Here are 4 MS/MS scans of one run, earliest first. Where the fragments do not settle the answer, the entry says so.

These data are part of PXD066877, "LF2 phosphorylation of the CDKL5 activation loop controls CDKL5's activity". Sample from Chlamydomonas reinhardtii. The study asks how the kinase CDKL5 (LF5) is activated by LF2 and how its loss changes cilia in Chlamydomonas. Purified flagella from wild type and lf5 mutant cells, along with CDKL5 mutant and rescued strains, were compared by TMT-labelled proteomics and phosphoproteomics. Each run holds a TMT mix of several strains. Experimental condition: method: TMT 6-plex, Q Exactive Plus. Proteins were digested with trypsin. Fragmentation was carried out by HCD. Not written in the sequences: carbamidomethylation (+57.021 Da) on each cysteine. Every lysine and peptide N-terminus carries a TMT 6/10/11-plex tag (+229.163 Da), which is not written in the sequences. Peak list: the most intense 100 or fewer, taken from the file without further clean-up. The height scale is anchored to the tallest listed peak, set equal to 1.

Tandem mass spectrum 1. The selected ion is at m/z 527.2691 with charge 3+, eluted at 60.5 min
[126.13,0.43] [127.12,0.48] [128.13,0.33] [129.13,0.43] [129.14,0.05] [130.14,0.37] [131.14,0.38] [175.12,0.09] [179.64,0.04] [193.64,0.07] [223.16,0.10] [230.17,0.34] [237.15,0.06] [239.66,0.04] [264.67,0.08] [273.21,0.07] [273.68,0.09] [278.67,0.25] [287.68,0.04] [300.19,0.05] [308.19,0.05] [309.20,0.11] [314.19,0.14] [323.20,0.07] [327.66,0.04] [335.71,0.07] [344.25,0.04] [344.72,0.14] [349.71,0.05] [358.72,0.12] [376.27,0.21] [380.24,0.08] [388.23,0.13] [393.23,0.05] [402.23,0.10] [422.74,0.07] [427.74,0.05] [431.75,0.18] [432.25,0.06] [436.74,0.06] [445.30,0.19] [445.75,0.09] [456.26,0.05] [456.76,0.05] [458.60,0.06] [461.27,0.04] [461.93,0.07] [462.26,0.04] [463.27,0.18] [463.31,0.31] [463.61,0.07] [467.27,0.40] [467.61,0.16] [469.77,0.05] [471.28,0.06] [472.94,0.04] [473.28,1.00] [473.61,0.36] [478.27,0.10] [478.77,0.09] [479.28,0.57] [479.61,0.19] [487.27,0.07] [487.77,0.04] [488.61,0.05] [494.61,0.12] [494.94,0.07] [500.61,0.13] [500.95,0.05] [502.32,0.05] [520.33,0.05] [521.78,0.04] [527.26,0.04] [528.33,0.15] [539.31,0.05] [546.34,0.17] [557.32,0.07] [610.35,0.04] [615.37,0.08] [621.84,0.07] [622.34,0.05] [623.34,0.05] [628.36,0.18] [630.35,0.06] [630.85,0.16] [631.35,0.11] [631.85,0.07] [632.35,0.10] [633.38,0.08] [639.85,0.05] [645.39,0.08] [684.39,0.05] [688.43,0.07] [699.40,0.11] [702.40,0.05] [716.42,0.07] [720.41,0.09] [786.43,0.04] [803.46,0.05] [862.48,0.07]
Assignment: RSTAASS(+79.97)M(+15.99)SK (75%); alternatively RSTAASSM(+15.99)S(+79.97)K (20%)
The doubt is over which residue is modified.
From protein: Trichohyalin-plectin-homology domain-containing protein (CHLRE_02g073500v5, A0A2K3DZY8)
Taxon: Chlamydomonas reinhardtii
Observed mass: 1578.785 Da
Ions assigned (top candidate):
- 126.13: tag reporter
- 127.12: tag reporter
- 128.13: tag reporter
- 129.13: tag reporter
- 129.14: tag reporter
- 130.14: tag reporter
- 131.14: tag reporter
- 193.64: b1^2
- 230.17: tag ion
- 237.15: b2^2
- 278.67: b3-H2O^2
- 287.68: b3^2
- 314.19: b4-H2O^2
- 323.20: b4^2
- 349.71: b5-H2O^2
- 358.72: b5^2
- 376.27: y1
- 393.23: b6-H2O^2
- 402.23: b6^2
- 436.74: b7-H3PO4^2
- 445.30: y2-H2O
- 463.31: y2
- 494.61: precursor-H3PO4^3
- 494.94: precursor-H3PO4^3 iso1
- 546.34: y3-CH4SO
- 557.32: b3-NH3
- 610.35: y3
- 628.36: b4-NH3
- 645.39: b4
- 688.43: a5
- 699.40: b5-NH3
- 716.42: b5
- 786.43: b6-NH3
- 803.46: b6

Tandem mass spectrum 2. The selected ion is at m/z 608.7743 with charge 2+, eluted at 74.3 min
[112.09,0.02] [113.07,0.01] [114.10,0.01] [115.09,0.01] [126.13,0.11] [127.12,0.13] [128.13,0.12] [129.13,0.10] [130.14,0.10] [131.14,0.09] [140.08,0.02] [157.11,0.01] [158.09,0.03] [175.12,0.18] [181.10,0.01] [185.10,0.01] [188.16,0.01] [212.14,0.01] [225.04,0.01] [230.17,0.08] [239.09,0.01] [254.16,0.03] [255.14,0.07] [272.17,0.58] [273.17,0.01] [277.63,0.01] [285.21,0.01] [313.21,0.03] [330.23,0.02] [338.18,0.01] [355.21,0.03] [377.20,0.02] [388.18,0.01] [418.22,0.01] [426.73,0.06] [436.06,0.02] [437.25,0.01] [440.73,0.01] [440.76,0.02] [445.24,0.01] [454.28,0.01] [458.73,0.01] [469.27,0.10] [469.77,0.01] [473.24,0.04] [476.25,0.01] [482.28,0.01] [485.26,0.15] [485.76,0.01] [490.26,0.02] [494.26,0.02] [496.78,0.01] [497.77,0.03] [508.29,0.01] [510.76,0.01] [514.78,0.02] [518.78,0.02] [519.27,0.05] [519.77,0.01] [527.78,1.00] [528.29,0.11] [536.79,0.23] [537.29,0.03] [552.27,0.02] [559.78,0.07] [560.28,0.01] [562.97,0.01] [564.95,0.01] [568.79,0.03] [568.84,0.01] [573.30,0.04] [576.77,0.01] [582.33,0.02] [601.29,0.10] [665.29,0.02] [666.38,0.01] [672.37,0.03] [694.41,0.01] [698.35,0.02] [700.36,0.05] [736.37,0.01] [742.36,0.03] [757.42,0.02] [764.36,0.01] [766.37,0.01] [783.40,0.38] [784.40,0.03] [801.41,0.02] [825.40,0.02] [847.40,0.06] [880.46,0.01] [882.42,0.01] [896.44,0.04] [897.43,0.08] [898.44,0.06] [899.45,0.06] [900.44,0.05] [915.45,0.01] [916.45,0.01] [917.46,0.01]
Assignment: M(+15.99)CQVT(+79.97)PR (99%)
From protein: Uncharacterized protein (CHLRE_07g354850v5, A0A2K3DLM1)
Taxon: Chlamydomonas reinhardtii
Observed mass: 1215.534 Da
Residues the ladder does not order: C2-Q3
Ions assigned:
- 112.09: immonium R-NH3
- 126.13: tag reporter
- 127.12: tag reporter
- 128.13: tag reporter
- 129.13: tag reporter
- 130.14: tag reporter
- 131.14: tag reporter
- 157.11: y1-H2O
- 158.09: y1-NH3
- 175.12: y1
- 230.17: tag ion
- 254.16: y2-H2O
- 255.14: y2-NH3
- 272.17: y2
- 273.17: y2 iso1
- 355.21: y3-H3PO4
- 377.20: b1
- 454.28: y4-H3PO4
- 473.24: b2-CH4SO
- 559.78: precursor-H3PO4^2
- 560.28: precursor-H3PO4^2 iso1
- 576.77: precursor-CH4SO^2
- 582.33: y5-H3PO4
- 601.29: b3-CH4SO
- 665.29: b3
- 700.36: b4-CH4SO
- 736.37: a4
- 742.36: y6-H3PO4
- 764.36: b4
- 847.40: b5-H3PO4

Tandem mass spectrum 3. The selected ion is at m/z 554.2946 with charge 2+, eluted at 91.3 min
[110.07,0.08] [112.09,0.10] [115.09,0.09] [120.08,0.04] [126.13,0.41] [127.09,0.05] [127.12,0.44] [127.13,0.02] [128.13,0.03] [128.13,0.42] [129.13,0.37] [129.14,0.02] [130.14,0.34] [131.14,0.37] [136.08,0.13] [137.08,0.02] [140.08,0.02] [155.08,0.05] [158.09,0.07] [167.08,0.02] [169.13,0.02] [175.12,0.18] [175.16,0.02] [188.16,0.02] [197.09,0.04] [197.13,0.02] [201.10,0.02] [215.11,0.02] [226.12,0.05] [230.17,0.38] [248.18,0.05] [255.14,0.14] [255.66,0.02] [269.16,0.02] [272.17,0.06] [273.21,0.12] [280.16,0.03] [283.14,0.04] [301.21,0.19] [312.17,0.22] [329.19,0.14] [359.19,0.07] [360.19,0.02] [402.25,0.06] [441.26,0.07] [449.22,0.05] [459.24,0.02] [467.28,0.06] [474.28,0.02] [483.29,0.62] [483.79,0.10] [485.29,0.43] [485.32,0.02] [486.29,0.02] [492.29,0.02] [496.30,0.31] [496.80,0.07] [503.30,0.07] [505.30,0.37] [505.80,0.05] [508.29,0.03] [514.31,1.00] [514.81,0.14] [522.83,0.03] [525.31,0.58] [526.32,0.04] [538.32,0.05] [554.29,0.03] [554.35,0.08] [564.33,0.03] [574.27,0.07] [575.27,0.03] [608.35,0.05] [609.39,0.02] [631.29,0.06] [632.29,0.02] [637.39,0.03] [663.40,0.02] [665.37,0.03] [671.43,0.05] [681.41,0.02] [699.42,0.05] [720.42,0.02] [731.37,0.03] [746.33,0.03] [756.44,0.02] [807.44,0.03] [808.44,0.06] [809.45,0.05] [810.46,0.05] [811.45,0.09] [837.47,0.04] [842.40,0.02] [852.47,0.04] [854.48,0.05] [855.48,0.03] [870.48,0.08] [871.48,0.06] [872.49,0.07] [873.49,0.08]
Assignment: ATT(+79.97)PVGPR (98%)
From protein: TmcB/TmcC TPR repeats domain-containing protein (CHLRE_01g003950v5, A0A2K3E4X2)
Taxon: Chlamydomonas reinhardtii
Observed mass: 1106.575 Da
Residues the ladder does not order: P4-V5
Ions assigned:
- 112.09: immonium R-NH3
- 126.13: tag reporter
- 127.12: tag reporter
- 127.13: tag reporter
- 128.13: tag reporter
- 128.13: tag reporter
- 129.13: tag reporter
- 129.14: tag reporter
- 130.14: tag reporter
- 131.14: tag reporter
- 158.09: y1-NH3
- 175.12: y1
- 230.17: tag ion
- 255.14: y2-NH3
- 272.17: y2
- 273.21: a1
- 301.21: b1
- 312.17: y3-NH3
- 329.19: y3
- 402.25: b2
- 485.29: b3-H3PO4
- 486.29: b3-H3PO4 iso1
- 505.30: precursor-H3PO4^2
- 505.80: precursor-H3PO4^2 iso1
- 508.29: y5-NH3
- 525.31: y5
- 526.32: y5 iso1
- 554.29: precursor^2
- 608.35: y6-H3PO4
- 681.41: b5-H3PO4

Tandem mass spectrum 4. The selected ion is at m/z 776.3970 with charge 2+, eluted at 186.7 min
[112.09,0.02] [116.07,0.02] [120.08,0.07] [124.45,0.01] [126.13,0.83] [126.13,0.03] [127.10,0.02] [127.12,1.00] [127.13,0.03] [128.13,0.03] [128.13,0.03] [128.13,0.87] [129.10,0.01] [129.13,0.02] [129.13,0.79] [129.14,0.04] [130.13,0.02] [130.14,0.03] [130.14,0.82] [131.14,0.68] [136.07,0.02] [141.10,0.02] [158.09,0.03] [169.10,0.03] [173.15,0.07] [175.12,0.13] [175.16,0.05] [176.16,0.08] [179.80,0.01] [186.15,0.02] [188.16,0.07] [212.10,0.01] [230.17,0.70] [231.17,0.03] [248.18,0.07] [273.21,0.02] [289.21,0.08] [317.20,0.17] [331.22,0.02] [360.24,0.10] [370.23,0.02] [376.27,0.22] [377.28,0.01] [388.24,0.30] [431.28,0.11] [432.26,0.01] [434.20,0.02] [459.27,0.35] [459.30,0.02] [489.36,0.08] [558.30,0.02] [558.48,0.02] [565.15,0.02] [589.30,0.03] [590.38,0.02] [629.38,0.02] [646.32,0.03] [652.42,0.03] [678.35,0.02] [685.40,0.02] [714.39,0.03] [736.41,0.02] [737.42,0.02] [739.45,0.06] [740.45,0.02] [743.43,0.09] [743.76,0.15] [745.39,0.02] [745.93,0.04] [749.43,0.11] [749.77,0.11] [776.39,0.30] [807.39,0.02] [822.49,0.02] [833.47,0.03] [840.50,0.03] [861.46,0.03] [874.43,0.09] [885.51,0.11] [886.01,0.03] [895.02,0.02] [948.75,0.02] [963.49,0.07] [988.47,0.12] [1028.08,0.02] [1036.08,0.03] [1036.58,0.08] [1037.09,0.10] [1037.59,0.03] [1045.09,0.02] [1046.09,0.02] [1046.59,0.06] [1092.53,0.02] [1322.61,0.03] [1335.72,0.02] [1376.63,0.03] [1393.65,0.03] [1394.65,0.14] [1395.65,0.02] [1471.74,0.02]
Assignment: TEEGVENLFER (90%)
From protein: methylenetetrahydrofolate reductase (NADH) (CHLRE_10g433600v5, A0A2K3DA10)
Taxon: Chlamydomonas reinhardtii
Observed mass: 1550.779 Da
Residues the ladder does not order: L8-E10
Ions assigned:
- 112.09: immonium R-NH3
- 120.08: immonium F
- 126.13: tag reporter
- 126.13: tag reporter
- 127.12: tag reporter
- 127.13: tag reporter
- 128.13: tag reporter
- 128.13: tag reporter
- 128.13: tag reporter
- 129.13: tag reporter
- 129.13: tag reporter
- 129.14: tag reporter
- 130.13: tag reporter
- 130.14: tag reporter
- 130.14: tag reporter
- 131.14: tag reporter
- 158.09: y1-NH3
- 175.12: y1
- 230.17: tag ion
- 231.17: tag ion iso1
- 331.22: b1
- 432.26: a2
- 434.20: y3-NH3
- 589.30: b3
- 646.32: b4
- 678.35: y5
- 745.39: b5
- 776.39: precursor^2
- 807.39: y6
- 874.43: b6
- 963.49: y8
- 988.47: b7
- 1092.53: y9